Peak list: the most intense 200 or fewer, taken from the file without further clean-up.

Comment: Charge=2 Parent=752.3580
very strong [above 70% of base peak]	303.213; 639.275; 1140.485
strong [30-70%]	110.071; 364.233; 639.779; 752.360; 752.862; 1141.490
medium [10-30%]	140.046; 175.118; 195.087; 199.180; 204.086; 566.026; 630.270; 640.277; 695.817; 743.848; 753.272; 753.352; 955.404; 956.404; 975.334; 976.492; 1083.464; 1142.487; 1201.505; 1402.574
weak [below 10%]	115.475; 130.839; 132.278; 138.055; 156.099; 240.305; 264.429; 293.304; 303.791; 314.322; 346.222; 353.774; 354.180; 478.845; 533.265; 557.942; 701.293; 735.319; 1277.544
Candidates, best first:
1. IIHGQGYSDDDKR | 90%
Molecular formula: C63H98N20O23 | Precursor error: -6.6 ppm | Explained intensity: 77% | Bonds covered: 9 of 12 | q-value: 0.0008 | Order not shown by the fragments: G6-Y7, S8-D9
Explained peaks: 303.213: y2, 639.275: y11^2+, 1140.485: y10, 639.779: y11^2+ isotope, 110.071: imm(H), 752.360: p^2+, 364.233: b3, 752.862: p^2+ isotope, 1141.490: y10 isotope, 175.118: y1, 955.404: y8, 1083.464: y9, 195.087: int. HG, 640.277: y11^2+ 2nd isotope, 695.817: y12^2+, 1142.487: y10 2nd isotope, 1201.505: b11, 956.404: y8 isotope, 199.180: a2, 743.848: p-NH3^2+, 630.270: y11-H2O^2+, 533.265: y4, 735.319: y6, 1277.544: y11, 346.222: b3-H2O

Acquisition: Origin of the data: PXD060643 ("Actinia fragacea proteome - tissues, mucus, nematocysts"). The sample was obtained from Actinia fragacea. Sample conditions: material: nematocysts; extract: SDT buffer protein extract, trypsin digest. enzyme=trypsin. The data come from Q Exactive HF.